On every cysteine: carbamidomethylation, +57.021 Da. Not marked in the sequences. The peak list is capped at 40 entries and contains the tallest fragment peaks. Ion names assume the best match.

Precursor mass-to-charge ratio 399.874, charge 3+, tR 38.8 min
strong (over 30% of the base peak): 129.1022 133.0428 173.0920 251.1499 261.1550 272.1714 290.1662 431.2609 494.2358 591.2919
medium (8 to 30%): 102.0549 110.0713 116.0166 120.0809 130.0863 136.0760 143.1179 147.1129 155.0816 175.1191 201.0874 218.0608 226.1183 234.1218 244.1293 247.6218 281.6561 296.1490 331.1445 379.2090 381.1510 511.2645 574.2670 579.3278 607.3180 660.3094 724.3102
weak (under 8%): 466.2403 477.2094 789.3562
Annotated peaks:
mz,ion
147.1129,y1 +K
261.1550,y2 +N
431.2609,y4 +GI
591.2919,y5 +C
296.1490,y5(2+)
251.1499,b2 +LH
379.2090,b3 +Q
494.2358,b4 +D
247.6218,b4(2+)
607.3180,b5 +I
129.1022,y1-18
130.0863,y1-17
244.1293,y2-17
574.2670,y5-17
477.2094,b4-17
466.2403,a4
579.3278,a5
218.0608,internal CG
331.1445,internal ICG
381.1510,internal HQD
110.0713,Imm-H
133.0428,Imm-C(cam)
Proposed peptide: LHQDICGINK (confident)
Modified residues: only the fixed ones
Calculated mass: 1196.5972 Da
Precursor neutral mass: 1196.600 Da
Residues whose order the peaks leave open: L1-H2, G7-I8

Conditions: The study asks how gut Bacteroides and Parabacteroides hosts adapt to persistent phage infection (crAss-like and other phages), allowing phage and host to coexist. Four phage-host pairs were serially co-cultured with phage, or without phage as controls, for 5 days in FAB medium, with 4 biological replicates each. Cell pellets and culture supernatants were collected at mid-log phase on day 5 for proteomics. Digestion protease: trypsin. Spectra were recorded on Orbitrap Exploris 480 using HCD fragmentation.